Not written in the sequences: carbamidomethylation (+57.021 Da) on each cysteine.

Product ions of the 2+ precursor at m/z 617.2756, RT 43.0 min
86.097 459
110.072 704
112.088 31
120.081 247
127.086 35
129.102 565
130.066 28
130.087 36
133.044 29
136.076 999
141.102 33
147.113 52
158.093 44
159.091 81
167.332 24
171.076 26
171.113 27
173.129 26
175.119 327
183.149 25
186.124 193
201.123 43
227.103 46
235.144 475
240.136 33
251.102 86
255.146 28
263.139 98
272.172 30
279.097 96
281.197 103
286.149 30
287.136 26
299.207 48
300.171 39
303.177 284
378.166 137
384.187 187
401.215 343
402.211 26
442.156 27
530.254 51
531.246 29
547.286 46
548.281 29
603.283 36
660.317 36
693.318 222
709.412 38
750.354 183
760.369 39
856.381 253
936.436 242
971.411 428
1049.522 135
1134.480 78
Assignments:
175.119 y(1)
401.215 y(3)
530.254 y(4)
693.318 y(5)
856.381 y(6)
971.411 y(7)
1134.480 y(8)
263.139 b(2)
378.166 b(3)
158.093 y(1)-NH3
286.149 y(2)-H2O
287.136 y(2)-NH3
384.187 y(3)-NH3
235.144 a(2)
227.103 int EP
251.102 int YD-CO
279.097 int YD
112.088 immonium R-NH3
136.076 immonium Y
Likeliest peptide: VYDYYEPER
Confidence: almost certain
PTMs: none | Molecular formula: C57H76N12O19 | Mass error: +1.4 ppm | Backbone bonds with an ion: 7 of 8 | Residues the ladder does not order: P7-E8
Probably co-isolated: GKLWFQGDQR, charge 2, m/z 617.82; its peaks: b(2) 186.124, b(3) 299.207, y(2) 303.177, y(5) 603.283, y(6) 750.354, y(7) 936.436, y(8) 1049.522

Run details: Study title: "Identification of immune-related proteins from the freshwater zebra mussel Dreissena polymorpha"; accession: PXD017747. The biological source of the sample is Dreissena polymorpha. The digesting enzyme was trypsin. Mass spectrometer used: Q Exactive HF.